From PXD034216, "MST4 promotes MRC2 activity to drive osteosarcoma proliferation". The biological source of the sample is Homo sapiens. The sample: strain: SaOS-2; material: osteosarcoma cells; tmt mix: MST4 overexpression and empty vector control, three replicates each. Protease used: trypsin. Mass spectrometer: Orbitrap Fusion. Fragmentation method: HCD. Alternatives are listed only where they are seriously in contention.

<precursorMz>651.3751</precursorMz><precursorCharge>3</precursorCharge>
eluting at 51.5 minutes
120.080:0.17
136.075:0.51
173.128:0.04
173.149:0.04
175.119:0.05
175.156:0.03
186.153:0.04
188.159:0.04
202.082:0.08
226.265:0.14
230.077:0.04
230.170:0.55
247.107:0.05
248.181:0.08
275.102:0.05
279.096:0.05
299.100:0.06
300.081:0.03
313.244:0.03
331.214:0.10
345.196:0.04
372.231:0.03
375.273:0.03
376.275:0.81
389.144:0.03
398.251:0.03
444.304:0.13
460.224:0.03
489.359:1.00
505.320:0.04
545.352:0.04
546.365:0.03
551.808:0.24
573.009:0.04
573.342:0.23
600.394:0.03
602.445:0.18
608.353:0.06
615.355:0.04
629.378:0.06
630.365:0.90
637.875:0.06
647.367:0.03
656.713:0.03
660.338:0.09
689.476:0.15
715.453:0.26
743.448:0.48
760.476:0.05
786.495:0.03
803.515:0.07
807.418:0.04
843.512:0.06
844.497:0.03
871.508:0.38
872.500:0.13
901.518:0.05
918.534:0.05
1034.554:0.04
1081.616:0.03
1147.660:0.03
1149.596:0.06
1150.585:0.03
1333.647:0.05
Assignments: {"376.275": "y1 +K[+229.1629]", "489.359": "y2 +L", "602.445": "y3 +I", "689.476": "y4 +S", "803.515": "y5 +N", "918.534": "y6 +D", "1081.616": "y7 +Y", "331.214": "b1 +[+229.1629]-T", "444.304": "b2 +L", "573.342": "b3 +E", "630.365": "b4 +G", "743.448": "b5 +I", "871.508": "b6 +Q", "1034.554": "b7 +Y", "1149.596": "b8 +D", "786.495": "y5-NH3", "901.518": "y6-NH3", "1333.647": "b10-NH3", "545.352": "a3", "715.453": "a5", "843.512": "a6", "202.082": "NS internal", "230.077": "DN internal", "279.096": "YD internal", "136.075": "Y immonium", "230.170": "whole tag"}
Rank 1: [+229.1629]-TLEGIQYDNSILK[+229.1629] (confident)
Calculated monoisotopic mass: 1951.1032 Da | Error: +0.1 ppm | Organism: Homo sapiens | Precursor neutral mass: 1951.103 Da | Stretches of unproven order: none